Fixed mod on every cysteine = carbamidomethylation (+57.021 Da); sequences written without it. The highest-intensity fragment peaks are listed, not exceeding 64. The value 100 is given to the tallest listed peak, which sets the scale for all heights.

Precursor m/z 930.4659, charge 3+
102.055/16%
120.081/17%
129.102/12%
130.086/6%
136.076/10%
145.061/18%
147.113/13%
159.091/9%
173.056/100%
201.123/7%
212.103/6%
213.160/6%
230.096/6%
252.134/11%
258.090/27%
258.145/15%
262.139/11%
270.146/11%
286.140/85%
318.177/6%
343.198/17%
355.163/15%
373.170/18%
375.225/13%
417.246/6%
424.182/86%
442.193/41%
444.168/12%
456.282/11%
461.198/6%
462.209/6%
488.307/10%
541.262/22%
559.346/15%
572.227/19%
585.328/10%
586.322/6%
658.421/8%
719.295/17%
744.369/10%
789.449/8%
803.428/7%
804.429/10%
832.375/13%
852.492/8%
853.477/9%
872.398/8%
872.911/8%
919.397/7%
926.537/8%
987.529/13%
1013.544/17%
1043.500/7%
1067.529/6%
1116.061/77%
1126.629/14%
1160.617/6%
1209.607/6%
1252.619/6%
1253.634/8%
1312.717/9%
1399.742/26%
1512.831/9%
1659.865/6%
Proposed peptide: [+43.0058]-EISSVPCWQFISWISHMVALLDK
Certainty: 99%
Mods: carbamylation on the N-terminus; Chemical formula: C128H193N31O35S2; Monoisotopic mass: 2788.3717 Da; Share of listed intensity explained: 71%; Bond coverage: 19 of 22; Protein: DNA-dependent protein kinase catalytic subunit (PRKDC, P78527); Location: 3486-3508
Fragment annotation: 147.113 is y1 | 262.139 is y2 | 375.225 is y3 | 488.307 is y4 | 559.346 is y5 | 658.421 is y6 | 789.449 is y7 | 1013.544 is y9 | 1126.629 is y10 | 1312.717 is y11 | 1399.742 is y12 | 1512.831 is y13 | 1659.865 is y14 | 987.529 is y16^2 | 1067.529 is y17^2 | 1116.061 is y18^2 | 1252.619 is y21^2 | 173.056 is b1 | 286.140 is b2 | 373.170 is b3 | 129.102 is y1-H2O | 130.086 is y1-NH3 | 355.163 is b3-H2O | 442.193 is b4-H2O | 541.262 is b5-H2O | 145.061 is a1 | 258.145 is a2 | 201.123 is internal IS | 230.096 is internal PC-CO | 258.090 is internal PC | 444.168 is internal PCW | 572.227 is internal PCWQ | 719.295 is internal PCWQF | 832.375 is internal PCWQFI | 102.055 is imm. E | 120.081 is imm. F | 159.091 is imm. W

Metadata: The sample was prepared from Homo sapiens. Digestion protease: trypsin. Note that fragmentation was by HCD.